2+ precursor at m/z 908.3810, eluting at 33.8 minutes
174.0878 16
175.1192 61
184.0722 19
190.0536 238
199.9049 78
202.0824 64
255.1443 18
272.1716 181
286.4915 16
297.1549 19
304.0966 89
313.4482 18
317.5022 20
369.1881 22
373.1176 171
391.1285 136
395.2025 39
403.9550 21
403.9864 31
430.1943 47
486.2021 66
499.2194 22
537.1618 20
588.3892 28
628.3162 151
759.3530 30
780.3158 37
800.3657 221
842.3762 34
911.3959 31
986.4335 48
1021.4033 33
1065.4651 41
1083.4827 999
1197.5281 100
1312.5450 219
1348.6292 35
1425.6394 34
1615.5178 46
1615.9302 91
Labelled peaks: y1 +R 175.1192; y2 +P 272.1716; y5 +QNN 628.3162; y7 +GD 800.3657; y9 +GE 986.4335; y10 +P 1083.4827; y11 +N 1197.5281; y12 +D 1312.5450; y13 +L 1425.6394; b1 +[Acetyl]-M[Oxidation] 190.0536; b2 +N 304.0966; b3 +S 391.1285; y2-NH3 255.1443; y3-NH3 369.1881; y8-H2O 911.3959; y10-H2O 1065.4651; b3-H2O 373.1176; b4-H2O 486.2021; internal-NS-CO 174.0878; internal-NS-H2O 184.0722; internal-NS 202.0824; internal-NSLD 430.1943
Likeliest peptide: [Acetyl]-M[Oxidation]NSLDNPGEGDQNNPR (confidence 99%)
Mods: acetylation on the N-terminus and oxidation on M1
Elemental formula: C70H110N24O31S
Calculated monoisotopic mass: 1814.7490 Da
Precursor error: -0.8 ppm
Intensity explained: 83%
Cleavages seen: 11 of 15
Order not fixed by the main ion series: G8-E9, G10-D11, Q12-N14

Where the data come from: This sample is of Schistosoma mansoni origin. Recorded for this sample: material: esophageal fragment; time: adult, 45 days after mouse infection. The proteins had been digested by trypsin.